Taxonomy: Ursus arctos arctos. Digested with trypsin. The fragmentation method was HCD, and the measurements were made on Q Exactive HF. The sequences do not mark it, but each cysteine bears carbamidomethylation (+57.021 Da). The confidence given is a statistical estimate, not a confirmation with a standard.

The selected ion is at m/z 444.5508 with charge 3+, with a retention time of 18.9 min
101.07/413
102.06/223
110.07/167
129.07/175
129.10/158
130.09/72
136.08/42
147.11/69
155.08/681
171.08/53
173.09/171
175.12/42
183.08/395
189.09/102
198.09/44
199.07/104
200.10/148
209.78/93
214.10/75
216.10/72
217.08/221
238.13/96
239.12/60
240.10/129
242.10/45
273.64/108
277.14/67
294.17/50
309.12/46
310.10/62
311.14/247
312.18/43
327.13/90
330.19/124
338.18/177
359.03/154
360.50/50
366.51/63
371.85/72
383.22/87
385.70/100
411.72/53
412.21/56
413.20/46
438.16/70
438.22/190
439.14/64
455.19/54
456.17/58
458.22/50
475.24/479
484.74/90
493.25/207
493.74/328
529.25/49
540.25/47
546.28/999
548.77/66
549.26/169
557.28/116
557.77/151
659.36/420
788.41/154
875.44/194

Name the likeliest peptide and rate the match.
1. EAQQSEIAHRY 99%

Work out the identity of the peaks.
imm Q at 101.07; a1 at 102.06; imm H at 110.07; imm Y at 136.08; a2 at 173.09; b2-H2O at 183.08; int SE-CO at 189.09; int QS-H2O at 198.09; int SE-H2O at 199.07; int AQ at 200.10; int QS at 216.10; int SE at 217.08; y3++ at 238.13; y4++ at 273.64; int HR at 294.17; b3-H2O at 311.14; y5++ at 330.19; y2 at 338.18; y6-H2O++ at 385.70; y7++ at 438.22; y3-NH3 at 458.22; y3 at 475.24; y8-H2O++ at 493.25; y8-NH3++ at 493.74; y4-NH3 at 529.25; y4 at 546.28; y9-H2O++ at 557.28; y9-NH3++ at 557.77; y5 at 659.36; y6 at 788.41; y7 at 875.44

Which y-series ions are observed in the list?
y2, y3, y4, y5, y6 and y7.

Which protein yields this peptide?
Albumin (ALB, A0A452QRW5, Ursus americanus), residues 25 to 35; the same sequence is also encoded elsewhere (other genes: 1).

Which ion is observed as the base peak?
m/z: 546.28 | Ion: y4 | Description: the last 4 residues (AHRY), charge 1+